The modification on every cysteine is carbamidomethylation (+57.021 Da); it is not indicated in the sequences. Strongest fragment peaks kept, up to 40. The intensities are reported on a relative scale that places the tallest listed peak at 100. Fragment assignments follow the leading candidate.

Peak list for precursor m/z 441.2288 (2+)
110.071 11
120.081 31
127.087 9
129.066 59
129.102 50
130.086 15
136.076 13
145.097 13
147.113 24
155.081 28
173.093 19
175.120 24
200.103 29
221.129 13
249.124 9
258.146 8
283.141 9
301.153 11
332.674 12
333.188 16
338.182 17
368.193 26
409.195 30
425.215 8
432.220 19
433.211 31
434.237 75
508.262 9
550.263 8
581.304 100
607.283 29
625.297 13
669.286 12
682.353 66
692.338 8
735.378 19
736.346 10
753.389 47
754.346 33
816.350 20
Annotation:
m/z 120.08: imm F
m/z 129.07: b2
m/z 145.10: AT-CO internal
m/z 155.08: AT-H2O internal
m/z 173.09: AT internal
m/z 175.12: y1
m/z 200.10: b3
m/z 221.13: TF-CO internal
m/z 249.12: TF internal
m/z 283.14: b4-H2O
m/z 301.15: b4
m/z 332.67: y6-H2O 2+
m/z 333.19: y3
m/z 368.19: y7-H2O 2+
m/z 432.22: precursor-H2O 2+
m/z 434.24: y4
m/z 581.30: y5
m/z 682.35: y6
m/z 735.38: y7-H2O
m/z 753.39: y7
Call: GAATFTSAR (confidence 99%)
Intensity explained: 64% | Cleavages seen: 6 of 8 | Protein match: Alpha-2-macroglobulin (A2M, Q7SIH1) | Location: 1302-1310 | Organism: Bos taurus | Measured neutral mass: 880.443 Da | Order not fixed by the main ion series: G1-A2, S7-A8

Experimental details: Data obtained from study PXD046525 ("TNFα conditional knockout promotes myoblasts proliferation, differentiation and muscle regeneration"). Sample origin: Mus musculus. Sample details: material: primary myoblasts; genotype: floxed control (Tnf flox); time: 2 days differentiation; extract: cytoplasmic protein fraction. Enzyme: trypsin. Instrument used: Orbitrap Exploris 480. Fragmentation used: HCD.